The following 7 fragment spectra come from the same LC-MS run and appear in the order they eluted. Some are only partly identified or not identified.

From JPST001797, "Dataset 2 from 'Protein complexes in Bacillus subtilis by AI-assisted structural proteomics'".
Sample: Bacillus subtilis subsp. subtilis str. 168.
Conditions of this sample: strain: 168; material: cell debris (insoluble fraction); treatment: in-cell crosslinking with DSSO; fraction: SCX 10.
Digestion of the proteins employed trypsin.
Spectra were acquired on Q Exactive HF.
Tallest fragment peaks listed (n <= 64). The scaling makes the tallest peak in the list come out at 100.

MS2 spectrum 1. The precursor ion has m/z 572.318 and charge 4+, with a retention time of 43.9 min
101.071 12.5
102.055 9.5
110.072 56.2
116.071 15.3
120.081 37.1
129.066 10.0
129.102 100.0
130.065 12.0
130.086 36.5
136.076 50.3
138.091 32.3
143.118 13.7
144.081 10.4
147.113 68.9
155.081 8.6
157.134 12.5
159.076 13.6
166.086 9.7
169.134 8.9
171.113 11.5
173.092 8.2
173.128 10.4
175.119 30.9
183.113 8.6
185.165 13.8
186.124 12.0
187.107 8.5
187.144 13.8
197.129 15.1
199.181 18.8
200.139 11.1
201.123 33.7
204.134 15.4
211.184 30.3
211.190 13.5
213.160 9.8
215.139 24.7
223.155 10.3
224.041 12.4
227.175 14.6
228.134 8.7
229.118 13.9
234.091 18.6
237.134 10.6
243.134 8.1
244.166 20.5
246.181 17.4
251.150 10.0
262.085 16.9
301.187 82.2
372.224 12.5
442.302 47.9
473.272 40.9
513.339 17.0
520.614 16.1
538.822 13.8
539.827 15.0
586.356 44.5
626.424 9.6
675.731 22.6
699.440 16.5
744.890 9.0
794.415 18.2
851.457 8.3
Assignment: not identified

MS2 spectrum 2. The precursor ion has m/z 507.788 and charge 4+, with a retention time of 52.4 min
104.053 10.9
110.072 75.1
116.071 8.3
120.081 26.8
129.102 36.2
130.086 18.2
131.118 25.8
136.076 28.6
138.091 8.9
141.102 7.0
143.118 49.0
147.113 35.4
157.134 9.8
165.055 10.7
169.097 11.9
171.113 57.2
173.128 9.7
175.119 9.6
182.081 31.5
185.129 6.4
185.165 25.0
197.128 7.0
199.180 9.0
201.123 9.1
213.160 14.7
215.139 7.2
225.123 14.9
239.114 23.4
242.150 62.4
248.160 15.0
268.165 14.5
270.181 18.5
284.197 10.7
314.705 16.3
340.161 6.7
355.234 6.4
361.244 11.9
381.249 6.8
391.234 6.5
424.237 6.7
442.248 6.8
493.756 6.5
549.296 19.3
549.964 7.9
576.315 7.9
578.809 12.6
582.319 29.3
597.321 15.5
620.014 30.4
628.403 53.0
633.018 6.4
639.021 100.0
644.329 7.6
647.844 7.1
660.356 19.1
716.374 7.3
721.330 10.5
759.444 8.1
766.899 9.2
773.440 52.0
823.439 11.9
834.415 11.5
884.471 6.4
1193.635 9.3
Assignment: IGIVLTHTPAEHMPAVLTK - 0.99
Molecular formula: C92H154N24O25S | Protein: Uncharacterized membrane protein YdaK (ydaK, P96585) | Taxon: Bacillus subtilis
Fragment ions:
639.021,y18³⁺
110.072,immonium H
171.113,b2
628.403,y6
143.118,a2
129.102,y1-H2O
147.113,y1
620.014,y17³⁺
582.319,y16³⁺
185.165,internal IV-CO
239.114,internal TH
549.296,y15³⁺
270.181,internal GIV
130.086,y1-NH3
314.705,y6²⁺
597.321,y11²⁺
248.160,y2
213.160,internal IV
268.165,internal PAV
823.439,y15²⁺
361.244,y3
169.097,internal PA
104.053,immonium M
284.197,b3
1193.635,y11
766.899,y14²⁺
116.071,y2-NH3²⁺
759.444,y7
716.374,y13²⁺
215.139,internal LT
647.844,y12²⁺
197.128,internal LT-H2O
141.102,internal PA-CO
381.249,internal PAVL
340.161,internal THT

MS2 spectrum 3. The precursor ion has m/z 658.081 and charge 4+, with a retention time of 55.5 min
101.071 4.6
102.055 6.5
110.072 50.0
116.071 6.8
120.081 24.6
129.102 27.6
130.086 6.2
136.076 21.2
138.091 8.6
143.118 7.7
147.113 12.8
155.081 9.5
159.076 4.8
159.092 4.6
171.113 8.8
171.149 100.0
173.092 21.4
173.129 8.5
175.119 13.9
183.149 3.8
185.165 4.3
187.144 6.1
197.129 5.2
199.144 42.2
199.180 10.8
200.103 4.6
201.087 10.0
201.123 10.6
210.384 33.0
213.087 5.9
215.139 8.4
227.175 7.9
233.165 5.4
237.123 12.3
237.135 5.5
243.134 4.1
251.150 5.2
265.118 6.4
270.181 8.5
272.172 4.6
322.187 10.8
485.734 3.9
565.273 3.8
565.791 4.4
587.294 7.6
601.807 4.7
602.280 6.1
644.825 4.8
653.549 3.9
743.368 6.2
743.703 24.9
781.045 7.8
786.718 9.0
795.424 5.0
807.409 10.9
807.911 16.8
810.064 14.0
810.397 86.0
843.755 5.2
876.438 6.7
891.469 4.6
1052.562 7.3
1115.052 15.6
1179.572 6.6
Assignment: no confident match

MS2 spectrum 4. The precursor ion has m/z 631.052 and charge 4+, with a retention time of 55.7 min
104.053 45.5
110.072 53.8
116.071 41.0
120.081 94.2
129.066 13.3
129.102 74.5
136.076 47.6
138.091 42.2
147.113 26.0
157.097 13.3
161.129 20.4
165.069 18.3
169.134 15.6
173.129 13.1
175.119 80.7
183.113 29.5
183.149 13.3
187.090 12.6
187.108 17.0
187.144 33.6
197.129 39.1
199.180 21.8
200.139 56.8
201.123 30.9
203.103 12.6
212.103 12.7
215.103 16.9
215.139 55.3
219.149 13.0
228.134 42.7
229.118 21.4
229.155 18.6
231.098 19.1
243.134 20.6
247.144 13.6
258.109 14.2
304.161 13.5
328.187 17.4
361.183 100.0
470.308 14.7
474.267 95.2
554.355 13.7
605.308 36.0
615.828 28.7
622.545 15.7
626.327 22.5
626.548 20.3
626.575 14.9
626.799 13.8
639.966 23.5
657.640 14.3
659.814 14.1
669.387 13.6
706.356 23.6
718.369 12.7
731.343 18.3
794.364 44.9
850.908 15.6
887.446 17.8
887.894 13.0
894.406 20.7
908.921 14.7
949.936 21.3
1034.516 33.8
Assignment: QAHLEELVHNM[Oxidation]PDGLDTMIGER - 0.90
Molecular formula: C105H169N31O37S2 | Protein: Uncharacterized ABC transporter ATP-binding protein YwjA (ywjA, P45861) | Taxon: Bacillus subtilis
Fragment ions:
361.183,y3
474.267,y4
175.119,y1
110.072,immonium H
104.053,immonium M
794.364,b14²⁺
605.308,y5
706.356,y6
949.936,b17-H2O²⁺
626.548,precursor-H2O⁴⁺
850.908,b15²⁺
659.814,b11²⁺
626.799,precursor-NH3⁴⁺
304.161,y2

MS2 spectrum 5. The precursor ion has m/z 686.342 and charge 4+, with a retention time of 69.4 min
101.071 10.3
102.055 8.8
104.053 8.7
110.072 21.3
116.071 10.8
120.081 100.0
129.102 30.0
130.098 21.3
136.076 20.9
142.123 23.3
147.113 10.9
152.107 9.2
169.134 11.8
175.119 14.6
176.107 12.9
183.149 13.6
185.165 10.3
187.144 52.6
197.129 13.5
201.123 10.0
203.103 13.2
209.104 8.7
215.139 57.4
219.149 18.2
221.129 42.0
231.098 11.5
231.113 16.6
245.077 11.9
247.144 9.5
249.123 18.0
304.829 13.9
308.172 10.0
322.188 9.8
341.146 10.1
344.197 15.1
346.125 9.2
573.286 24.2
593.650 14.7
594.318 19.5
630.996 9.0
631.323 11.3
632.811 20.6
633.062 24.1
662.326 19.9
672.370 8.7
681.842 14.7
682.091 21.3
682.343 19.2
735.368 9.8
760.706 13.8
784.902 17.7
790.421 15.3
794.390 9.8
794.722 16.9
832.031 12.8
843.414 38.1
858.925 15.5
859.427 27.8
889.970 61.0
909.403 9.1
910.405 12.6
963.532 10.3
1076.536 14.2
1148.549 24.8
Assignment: LTFTEDEQPIVAHIWGDKPENFR - 0.99
Molecular formula: C125H184N32O38 | Protein: Probable tRNA-dihydrouridine synthase 2 (dus2, O31546) | Taxon: Bacillus subtilis
Fragment ions:
120.081,immonium F
889.970,y15²⁺
215.139,b2
187.144,a2
221.129,internal TF-CO
843.414,y21³⁺
1148.549,y9
633.062,y21⁴⁺ isotope
110.072,immonium H
682.091,precursor-NH3⁴⁺
632.811,y21⁴⁺
662.326,y5
682.343,precursor-NH3⁴⁺ isotope
249.123,internal TF
784.902,y13²⁺
794.722,y20³⁺ isotope
231.113,internal TF-H2O
790.421,y6
344.197,b3-H2O
593.650,y15³⁺
681.842,precursor-H2O⁴⁺
175.119,y1
760.706,y19³⁺
197.129,b2-H2O
203.103,internal TE-CO
245.077,internal ED
231.098,internal TE
631.323,y10²⁺
101.071,immonium Q
341.146,internal PEN
308.172,internal VAH
735.368,y12²⁺
794.390,y20³⁺
322.188,y2
346.125,internal TED
102.055,immonium E
209.104,internal AH

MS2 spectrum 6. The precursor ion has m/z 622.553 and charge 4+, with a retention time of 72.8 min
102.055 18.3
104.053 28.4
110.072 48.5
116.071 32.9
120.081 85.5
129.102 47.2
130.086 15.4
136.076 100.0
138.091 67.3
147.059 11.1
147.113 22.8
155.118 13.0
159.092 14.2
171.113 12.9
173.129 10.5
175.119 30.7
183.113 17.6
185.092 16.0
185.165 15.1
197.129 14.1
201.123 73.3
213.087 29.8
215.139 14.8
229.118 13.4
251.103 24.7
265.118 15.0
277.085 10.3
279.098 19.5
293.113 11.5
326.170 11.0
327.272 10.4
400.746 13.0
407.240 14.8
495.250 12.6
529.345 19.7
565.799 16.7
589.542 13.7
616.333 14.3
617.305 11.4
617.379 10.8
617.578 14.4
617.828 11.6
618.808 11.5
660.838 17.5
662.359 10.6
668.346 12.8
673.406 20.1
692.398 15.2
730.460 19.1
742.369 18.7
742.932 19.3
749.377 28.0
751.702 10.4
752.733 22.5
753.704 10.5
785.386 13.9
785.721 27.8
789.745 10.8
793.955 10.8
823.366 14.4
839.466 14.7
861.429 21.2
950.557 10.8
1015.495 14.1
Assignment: none found

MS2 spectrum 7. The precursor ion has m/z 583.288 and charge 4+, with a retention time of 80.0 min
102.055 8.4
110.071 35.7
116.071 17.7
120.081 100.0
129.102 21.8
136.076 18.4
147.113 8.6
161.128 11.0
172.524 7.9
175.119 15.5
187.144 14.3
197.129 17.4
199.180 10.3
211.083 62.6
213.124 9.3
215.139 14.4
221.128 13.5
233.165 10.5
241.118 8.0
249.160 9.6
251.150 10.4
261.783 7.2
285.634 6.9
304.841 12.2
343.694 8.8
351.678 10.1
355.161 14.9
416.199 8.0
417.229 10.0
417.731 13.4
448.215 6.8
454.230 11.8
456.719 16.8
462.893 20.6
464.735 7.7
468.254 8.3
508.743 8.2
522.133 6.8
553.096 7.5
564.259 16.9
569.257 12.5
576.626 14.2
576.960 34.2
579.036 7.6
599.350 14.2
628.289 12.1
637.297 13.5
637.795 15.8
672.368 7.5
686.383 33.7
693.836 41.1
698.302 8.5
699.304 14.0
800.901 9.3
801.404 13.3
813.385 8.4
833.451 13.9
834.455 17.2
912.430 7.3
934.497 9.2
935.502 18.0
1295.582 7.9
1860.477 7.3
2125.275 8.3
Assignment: M[Oxidation]EKDPLTIIEQAEDHFIER - 0.90
Molecular formula: C101H160N26O35S | Protein: Putative HTH-type transcriptional regulator YvaV (yvaV, C0SPB8) | Taxon: Bacillus subtilis
Fragment ions:
120.081,immonium F
693.836,y11²⁺
110.071,immonium H
462.893,y11³⁺
564.259,y9-NH3²⁺
637.795,y10²⁺ isotope
175.119,y1
637.297,y10²⁺
801.404,y13²⁺ isotope
628.289,y10-H2O²⁺
800.901,y13²⁺
813.385,b7-H2O
102.055,immonium E
508.743,y8²⁺
416.199,b7²⁺
579.036,precursor-NH3⁴⁺